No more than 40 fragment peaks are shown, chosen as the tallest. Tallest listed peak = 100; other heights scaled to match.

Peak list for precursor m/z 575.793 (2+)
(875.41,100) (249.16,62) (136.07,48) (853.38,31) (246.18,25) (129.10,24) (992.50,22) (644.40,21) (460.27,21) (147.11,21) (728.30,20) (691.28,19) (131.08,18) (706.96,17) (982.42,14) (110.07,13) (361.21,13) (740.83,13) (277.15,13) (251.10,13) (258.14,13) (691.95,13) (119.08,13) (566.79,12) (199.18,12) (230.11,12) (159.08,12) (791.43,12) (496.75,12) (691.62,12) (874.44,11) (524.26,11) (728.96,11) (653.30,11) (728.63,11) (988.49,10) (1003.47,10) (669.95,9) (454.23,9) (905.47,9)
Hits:
1. SASNM[+15.9949]AIVDVK [0.99]
Formula: C47H83N13O18S; Calculated mass: 1149.5700 Da; Intensity explained: 29%; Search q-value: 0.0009; Source protein: Alpha-2-macroglobulin (A2M, P01023); Precursor neutral mass: 1149.571 Da
Labelled peaks:
(875.41,100) [n/a] (249.16,62) [n/a] (136.07,48) [n/a] (853.38,31) [n/a] (246.18,25) [y2+] (129.10,24) [y1-H2O+] (992.50,22) [y9+] (644.40,21) [y6+] (460.27,21) [y4+] (147.11,21) [y1+] (728.30,20) [n/a] (691.28,19) [n/a] (131.08,18) [a2+] (706.96,17) [n/a] (982.42,14) [n/a] (110.07,13) [n/a] (361.21,13) [y3+] (740.83,13) [n/a] (277.15,13) [n/a] (251.10,13) [n/a] (258.14,13) [n/a] (691.95,13) [n/a] (119.08,13) [n/a] (566.79,12) [prec-H2O++] (199.18,12) [n/a] (230.11,12) [n/a] (159.08,12) [b2+] (791.43,12) [y7+] (496.75,12) [y9++] (691.62,12) [n/a] (874.44,11) [n/a] (524.26,11) [n/a] (728.96,11) [n/a] (653.30,11) [n/a] (728.63,11) [n/a] (988.49,10) [n/a] (1003.47,10) [n/a] (669.95,9) [n/a] (454.23,9) [n/a] (905.47,9) [y8+]

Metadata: Sample from Homo sapiens. The protease here was trypsin. Fragment spectra were generated by HCD and measured on Orbitrap Fusion Lumos.